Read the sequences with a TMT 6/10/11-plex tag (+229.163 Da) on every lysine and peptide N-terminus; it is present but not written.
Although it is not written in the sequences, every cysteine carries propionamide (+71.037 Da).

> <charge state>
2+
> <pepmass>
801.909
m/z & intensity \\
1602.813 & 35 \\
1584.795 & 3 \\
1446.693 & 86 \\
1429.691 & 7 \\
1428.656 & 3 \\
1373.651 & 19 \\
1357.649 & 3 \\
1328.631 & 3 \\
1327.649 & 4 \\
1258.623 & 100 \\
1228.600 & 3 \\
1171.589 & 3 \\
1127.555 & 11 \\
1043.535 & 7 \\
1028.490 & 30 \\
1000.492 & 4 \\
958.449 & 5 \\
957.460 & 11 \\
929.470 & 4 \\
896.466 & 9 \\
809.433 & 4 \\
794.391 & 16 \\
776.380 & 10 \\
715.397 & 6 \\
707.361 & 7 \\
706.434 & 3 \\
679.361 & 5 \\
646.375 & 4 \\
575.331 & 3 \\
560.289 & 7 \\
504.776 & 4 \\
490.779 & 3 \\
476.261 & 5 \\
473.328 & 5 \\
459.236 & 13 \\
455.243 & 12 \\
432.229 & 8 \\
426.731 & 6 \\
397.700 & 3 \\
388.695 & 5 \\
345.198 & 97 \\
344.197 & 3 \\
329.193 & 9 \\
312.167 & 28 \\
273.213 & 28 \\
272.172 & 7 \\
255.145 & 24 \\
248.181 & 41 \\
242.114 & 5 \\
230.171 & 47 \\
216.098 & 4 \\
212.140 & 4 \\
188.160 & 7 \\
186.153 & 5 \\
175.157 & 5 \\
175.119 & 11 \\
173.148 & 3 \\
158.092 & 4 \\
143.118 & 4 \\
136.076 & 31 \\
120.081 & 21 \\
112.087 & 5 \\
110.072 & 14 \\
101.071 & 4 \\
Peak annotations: 101.071 Q immonium, 112.087 R-NH3 immonium, 120.081 F immonium, 136.076 Y immonium, 158.092 y1-NH3, 175.119 y1, 216.098 SQ internal, 230.171 tag ion, 255.145 y2-NH3, 272.172 y2, 312.167 y3-NH3, 329.193 y3, 345.198 b1, 432.229 b2, 459.236 y4-NH3, 476.261 y4, 560.289 b3, 575.331 y5, 646.375 y6, 679.361 a4, 707.361 b4, 776.380 b5-H2O, 794.391 b5, 809.433 y7, 896.466 y8, 957.460 b6, 1000.492 a7, 1028.490 b7, 1043.535 y9, 1127.555 b8, 1171.589 y10, 1258.623 y11, 1602.813 parent
Call: DSQFSYAVFGPR
How sure: 0.99
Mods: only the fixed ones; Chemical formula: C71[13C]4H108N17[15N]O21; Intensity explained: 65%; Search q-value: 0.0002; Source protein: Immunoglobulin superfamily member 8 (Igsf8, Q8R366); Neutral mass: 1601.803 Da

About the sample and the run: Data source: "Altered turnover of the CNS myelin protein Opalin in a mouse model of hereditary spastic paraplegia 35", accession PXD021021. Sample: Mus musculus. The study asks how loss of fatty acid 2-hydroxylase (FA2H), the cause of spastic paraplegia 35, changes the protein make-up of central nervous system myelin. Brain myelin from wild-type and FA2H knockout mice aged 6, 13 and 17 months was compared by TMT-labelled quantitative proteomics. Enzyme used for proteolysis: trypsin. Instrument of acquisition: LTQ Orbitrap Velos. Where isotope peaks gave a fragment's charge, it was converted to its singly charged m/z.